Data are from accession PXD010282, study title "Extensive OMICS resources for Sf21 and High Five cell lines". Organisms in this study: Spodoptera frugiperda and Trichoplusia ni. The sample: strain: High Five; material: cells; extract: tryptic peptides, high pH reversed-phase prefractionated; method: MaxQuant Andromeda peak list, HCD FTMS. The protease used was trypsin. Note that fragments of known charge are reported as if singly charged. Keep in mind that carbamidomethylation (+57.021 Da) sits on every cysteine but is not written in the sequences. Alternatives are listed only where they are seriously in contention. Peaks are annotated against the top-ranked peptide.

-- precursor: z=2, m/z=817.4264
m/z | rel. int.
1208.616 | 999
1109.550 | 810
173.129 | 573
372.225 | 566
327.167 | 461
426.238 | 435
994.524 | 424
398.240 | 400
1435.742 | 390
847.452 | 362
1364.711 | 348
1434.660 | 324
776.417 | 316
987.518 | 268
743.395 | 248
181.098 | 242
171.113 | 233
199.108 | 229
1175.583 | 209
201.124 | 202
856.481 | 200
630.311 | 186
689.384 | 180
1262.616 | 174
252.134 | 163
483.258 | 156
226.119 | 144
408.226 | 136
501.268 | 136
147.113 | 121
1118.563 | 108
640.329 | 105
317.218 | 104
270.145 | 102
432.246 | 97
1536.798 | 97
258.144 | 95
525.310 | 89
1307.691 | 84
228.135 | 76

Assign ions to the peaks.
y1 +K 147.113, y3 +AV 317.218, y4 +D 432.246, y7 +GSL 689.384, y8 +S 776.417, y9 +A 847.452, y10 +F 994.524, y11 +D 1109.550, y12 +V 1208.616, y13 +V 1307.691, y14 +G 1364.711, y15 +A 1435.742, y16 +T 1536.798, b2 +PT 199.108, b3 +A 270.145, b4 +G 327.167, b5 +V 426.238, b6 +V 525.310, b7 +D 640.329, b2-H2O 181.098, b3-H2O 252.134, b5-H2O 408.226, a2 171.113, a5 398.240, internal-SL-CO 173.129, internal-SL 201.124, internal-AGV 228.135, internal-GSL 258.144

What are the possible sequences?
PTAGVVDFASGSLDAVK, 99%